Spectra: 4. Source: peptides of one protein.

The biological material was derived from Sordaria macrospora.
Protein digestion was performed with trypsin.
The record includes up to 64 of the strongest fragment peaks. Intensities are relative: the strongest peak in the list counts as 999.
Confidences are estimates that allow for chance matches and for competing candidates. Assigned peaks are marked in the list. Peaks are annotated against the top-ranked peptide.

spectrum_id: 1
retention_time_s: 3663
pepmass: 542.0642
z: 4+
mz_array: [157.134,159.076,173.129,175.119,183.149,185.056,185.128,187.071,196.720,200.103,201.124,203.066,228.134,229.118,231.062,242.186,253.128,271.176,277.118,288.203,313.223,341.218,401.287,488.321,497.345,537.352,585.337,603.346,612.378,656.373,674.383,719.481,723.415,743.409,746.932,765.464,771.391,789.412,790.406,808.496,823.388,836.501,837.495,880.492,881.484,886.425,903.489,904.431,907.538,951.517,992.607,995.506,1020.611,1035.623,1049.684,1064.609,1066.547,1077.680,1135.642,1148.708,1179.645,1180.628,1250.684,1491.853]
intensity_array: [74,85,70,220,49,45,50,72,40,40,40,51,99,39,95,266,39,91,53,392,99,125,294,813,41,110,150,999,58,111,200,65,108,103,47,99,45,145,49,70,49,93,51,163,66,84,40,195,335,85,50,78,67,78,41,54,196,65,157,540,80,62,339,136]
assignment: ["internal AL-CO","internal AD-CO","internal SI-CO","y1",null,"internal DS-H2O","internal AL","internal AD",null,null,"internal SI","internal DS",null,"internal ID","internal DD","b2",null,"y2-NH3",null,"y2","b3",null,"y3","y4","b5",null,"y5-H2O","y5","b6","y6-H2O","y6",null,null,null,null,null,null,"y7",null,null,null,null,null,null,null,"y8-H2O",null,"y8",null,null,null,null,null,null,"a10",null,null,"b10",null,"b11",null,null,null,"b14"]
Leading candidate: IKALADVRPIAIDDADSIIR
Probability correct: 0.99

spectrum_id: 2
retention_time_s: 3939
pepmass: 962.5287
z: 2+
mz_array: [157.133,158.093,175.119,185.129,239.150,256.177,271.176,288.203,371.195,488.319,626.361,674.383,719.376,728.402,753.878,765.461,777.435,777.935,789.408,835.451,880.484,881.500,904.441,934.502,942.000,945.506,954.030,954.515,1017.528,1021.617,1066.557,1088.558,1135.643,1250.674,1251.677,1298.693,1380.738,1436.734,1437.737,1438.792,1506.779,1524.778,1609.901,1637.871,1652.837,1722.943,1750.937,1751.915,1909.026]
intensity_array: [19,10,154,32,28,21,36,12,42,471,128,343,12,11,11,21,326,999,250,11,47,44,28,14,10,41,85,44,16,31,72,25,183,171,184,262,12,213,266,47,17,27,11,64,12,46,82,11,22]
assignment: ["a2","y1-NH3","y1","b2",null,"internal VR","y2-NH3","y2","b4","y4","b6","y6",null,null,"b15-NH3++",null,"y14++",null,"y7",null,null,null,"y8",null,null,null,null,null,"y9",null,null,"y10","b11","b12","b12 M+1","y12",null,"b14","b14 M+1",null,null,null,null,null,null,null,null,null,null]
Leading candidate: ALADVRPIAIDDADSIIR
Probability correct: 0.99

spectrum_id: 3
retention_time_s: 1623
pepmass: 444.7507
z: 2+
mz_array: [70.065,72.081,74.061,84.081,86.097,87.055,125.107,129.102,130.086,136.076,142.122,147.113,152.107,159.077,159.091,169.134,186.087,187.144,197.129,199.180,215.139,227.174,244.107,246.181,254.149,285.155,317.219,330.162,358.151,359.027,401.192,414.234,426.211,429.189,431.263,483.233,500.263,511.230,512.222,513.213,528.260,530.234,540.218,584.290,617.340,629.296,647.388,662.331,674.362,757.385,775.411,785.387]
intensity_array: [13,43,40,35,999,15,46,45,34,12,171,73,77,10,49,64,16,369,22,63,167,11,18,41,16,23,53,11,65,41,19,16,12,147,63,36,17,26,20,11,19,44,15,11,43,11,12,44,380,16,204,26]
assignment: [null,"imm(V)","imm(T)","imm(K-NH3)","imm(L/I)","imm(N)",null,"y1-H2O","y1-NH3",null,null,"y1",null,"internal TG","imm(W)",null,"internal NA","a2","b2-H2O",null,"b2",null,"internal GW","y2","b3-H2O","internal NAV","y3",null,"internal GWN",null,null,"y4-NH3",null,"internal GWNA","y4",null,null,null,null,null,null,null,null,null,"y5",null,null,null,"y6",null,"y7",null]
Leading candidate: LTGWNAVK
Probability correct: 0.99

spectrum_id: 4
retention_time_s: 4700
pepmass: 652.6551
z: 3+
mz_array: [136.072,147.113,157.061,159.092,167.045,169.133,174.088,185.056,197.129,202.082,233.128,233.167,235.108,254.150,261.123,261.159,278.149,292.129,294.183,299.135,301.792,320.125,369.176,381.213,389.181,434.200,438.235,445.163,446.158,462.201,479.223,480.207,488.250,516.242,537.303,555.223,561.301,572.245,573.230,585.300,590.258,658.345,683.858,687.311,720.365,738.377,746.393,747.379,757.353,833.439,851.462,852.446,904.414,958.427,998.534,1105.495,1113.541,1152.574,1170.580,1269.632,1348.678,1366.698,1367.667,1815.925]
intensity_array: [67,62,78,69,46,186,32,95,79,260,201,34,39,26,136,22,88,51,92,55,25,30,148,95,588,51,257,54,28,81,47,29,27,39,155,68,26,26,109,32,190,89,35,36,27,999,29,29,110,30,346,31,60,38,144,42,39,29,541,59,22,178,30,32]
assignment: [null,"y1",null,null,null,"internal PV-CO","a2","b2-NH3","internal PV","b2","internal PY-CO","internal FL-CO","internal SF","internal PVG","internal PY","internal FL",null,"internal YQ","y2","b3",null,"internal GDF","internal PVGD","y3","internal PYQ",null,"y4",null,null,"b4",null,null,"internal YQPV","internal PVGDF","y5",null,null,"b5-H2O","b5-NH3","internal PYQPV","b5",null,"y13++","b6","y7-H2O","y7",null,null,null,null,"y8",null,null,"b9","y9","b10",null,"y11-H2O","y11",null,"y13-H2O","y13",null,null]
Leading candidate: SNPYQPVGDFLSNVGSFK
Probability correct: 0.99

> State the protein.
homocitrate synthase (SMACR_00737, A0A8S8ZY16).

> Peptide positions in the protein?
SNPYQPVGDFLSNVGSFK (24-41), LTGWNAVK (357-364), IKALADVRPIAIDDADSIIR (386-405), ALADVRPIAIDDADSIIR (388-405).

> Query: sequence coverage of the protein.
Together they cover 46 out of 425 residues (11%).